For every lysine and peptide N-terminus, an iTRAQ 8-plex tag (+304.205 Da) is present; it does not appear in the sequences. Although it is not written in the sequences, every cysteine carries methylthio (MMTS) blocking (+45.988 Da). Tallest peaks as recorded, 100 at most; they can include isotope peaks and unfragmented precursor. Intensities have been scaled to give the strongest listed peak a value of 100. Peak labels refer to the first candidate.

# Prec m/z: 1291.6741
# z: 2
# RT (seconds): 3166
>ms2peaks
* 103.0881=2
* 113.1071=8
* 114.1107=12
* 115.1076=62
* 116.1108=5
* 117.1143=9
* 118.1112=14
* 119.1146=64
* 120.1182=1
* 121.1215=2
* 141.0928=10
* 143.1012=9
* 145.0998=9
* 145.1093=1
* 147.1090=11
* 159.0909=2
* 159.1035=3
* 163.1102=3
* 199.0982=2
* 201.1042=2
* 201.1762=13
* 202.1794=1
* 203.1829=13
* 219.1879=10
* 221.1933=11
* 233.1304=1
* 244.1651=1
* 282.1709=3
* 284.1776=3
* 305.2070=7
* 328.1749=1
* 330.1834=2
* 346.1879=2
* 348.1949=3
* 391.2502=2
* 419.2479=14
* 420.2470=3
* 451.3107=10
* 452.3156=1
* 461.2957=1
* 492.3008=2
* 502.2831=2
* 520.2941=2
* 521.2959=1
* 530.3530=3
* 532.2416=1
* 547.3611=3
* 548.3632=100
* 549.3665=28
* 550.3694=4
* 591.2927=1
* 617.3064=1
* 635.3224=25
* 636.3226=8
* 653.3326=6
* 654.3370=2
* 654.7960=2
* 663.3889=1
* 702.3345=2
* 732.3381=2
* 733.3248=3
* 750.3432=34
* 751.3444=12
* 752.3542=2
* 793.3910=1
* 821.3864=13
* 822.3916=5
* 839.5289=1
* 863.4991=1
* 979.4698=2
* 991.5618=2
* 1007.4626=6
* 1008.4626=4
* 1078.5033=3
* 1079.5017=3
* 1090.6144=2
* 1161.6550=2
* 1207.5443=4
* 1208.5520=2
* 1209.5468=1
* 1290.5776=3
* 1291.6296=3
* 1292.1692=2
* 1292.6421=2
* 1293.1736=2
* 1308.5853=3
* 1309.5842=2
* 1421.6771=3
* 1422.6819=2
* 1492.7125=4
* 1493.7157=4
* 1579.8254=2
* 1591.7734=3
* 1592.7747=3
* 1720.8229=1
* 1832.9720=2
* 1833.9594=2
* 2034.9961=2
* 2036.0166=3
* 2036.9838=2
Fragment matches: 451.3107 is y1+ | 548.3632 is y2+ | 663.3889 is y3+ | 863.4991 is y5+ | 991.5618 is y6+ | 1090.6144 is y7+ | 1161.6550 is y8+ | 1832.9720 is y14+ | 419.2479 is b1+ | 520.2941 is b2+ | 635.3224 is b3+ | 750.3432 is b4+ | 821.3864 is b5+ | 1007.4626 is b6+ | 1078.5033 is b7+ | 1207.5443 is b8+ | 1308.5853 is b9+ | 1421.6771 is b10+ | 1492.7125 is b11+ | 1591.7734 is b12+ | 2034.9961 is b16+ | 530.3530 is y2-H2O+ | 502.2831 is b2-H2O+ | 617.3064 is b3-H2O+ | 732.3381 is b4-H2O+ | 733.3248 is b4-NH3+ | 391.2502 is a1+ | 492.3008 is a2+ | 793.3910 is a5+ | 979.4698 is a6+ | 159.0909 is imm(W) | 305.2070 is whole tag | 113.1071 is reporter ion | 114.1107 is reporter ion | 115.1076 is reporter ion | 116.1108 is reporter ion | 117.1143 is reporter ion | 118.1112 is reporter ion | 119.1146 is reporter ion | 120.1182 is reporter ion | 121.1215 is reporter ion | 420.2470 is b1+ M+1 | 452.3156 is y1+ M+1 | 521.2959 is b2+ M+1 | 549.3665 is y2+ M+1 | 550.3694 is y2+ M+2 | 636.3226 is b3+ M+1 | 751.3444 is b4+ M+1 | 752.3542 is b4+ M+2 | 822.3916 is b5+ M+1 | 1008.4626 is b6+ M+1 | 1079.5017 is b7+ M+1 | 1208.5520 is b8+ M+1 | 1209.5468 is b8+ M+2 | 1309.5842 is b9+ M+1 | 1422.6819 is b10+ M+1 | 1493.7157 is b11+ M+1 | 1592.7747 is b12+ M+1 | 2036.0166 is b16+ M+1
Potential peptides:
1) NTDN(deam)AWAETIAVQISDPK: high
Elemental formula: C99[13C]14H180N28[15N]2O38; Mass error: -5.8 ppm; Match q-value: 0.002; Order not shown by the fragments: I14-S15

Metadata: The sample comes from Trichinella pseudospiralis. The sample: material: excretory-secretory products of muscle larvae; time: muscle larva stage; isolates mixed: USA, Australia, Russia (2 channels each). Proteins were proteolysed with trypsin. The mass spectrometer was Q Exactive.